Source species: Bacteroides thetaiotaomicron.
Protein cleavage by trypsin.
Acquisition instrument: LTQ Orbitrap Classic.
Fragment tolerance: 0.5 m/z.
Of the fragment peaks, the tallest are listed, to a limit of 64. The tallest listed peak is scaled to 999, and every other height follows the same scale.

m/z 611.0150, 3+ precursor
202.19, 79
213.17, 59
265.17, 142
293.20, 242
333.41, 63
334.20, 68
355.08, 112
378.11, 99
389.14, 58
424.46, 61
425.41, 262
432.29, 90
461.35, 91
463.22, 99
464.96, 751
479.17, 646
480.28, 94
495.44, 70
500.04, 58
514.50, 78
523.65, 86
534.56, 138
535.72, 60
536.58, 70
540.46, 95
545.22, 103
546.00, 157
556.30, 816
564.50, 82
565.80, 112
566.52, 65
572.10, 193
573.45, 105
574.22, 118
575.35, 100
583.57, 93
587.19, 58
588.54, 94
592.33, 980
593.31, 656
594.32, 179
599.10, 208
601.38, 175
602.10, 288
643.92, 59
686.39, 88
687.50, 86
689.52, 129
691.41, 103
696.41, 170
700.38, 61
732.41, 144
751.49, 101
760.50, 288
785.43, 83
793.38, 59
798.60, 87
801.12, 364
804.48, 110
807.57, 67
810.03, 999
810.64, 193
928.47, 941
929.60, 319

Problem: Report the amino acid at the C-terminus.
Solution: Lysine, written K.

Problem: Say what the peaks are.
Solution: y15^2+ (810.03), y13^3+ (464.96), y15-H2O^2+ (801.12), y14^2+ (760.50), b10^2+ (572.10), y13^2+ (696.41), y7 (689.52), y8 (804.48), y11^2+ (573.45), b13-H2O^2+ (691.41), y5 (545.22), y15^3+ (540.46), y4 (432.29), b6 (686.39), b15-H2O^2+ (798.60), y10^2+ (523.65), b7 (785.43), b9^2+ (514.50), b15^2+ (807.57), y3 (333.41), b13^2+ (700.38), b2 (213.17), b12^2+ (643.92), b5 (587.19)

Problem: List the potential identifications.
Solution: {"VIVQFVVNKDGSIVDAK": 0.99}